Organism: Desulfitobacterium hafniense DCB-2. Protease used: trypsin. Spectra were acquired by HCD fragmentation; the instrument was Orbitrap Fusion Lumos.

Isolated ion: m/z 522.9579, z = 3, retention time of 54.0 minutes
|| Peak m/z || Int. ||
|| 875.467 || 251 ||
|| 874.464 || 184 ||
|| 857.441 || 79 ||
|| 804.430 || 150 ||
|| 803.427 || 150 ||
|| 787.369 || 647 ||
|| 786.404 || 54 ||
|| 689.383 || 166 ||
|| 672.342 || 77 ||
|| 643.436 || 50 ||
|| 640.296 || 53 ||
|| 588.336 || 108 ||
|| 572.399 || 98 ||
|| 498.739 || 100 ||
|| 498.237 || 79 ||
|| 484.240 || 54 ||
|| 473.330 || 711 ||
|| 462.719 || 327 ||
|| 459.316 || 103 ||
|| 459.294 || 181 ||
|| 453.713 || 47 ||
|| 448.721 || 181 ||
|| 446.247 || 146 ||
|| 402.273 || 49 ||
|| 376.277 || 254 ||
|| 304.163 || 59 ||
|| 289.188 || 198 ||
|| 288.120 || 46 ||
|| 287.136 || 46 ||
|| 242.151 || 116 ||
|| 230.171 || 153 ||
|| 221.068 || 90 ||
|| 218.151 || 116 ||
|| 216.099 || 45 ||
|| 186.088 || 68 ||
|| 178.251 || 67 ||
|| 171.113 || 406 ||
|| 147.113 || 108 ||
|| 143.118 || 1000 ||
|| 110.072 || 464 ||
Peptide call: [+229.1629]-SEPQ[+0.9840]DHAVPK[+229.1629]
How sure: 98%
PTMs: a TMT 6/10/11-plex tag on the N-terminus, deamidation on Q4 and a TMT 6/10/11-plex tag on K10 | Formula: C63[13C]8H113N15[15N]2O22 | Explained intensity: 42% | Bonds covered: 7 of 9 | Measured neutral mass: 1565.852 Da | Order not shown by the fragments: S1-E2, P3-Q4
Annotation: {"imm(H)": 110.072, "cleaved tag": 230.171, "y1": 376.277, "b2": 446.247, "b6-H2O++": 453.713, "b6++": 462.719, "y2": 473.330, "b7++": 498.237, "y3": 572.399, "y4": 643.436, "b4": 672.342, "b5": 787.369}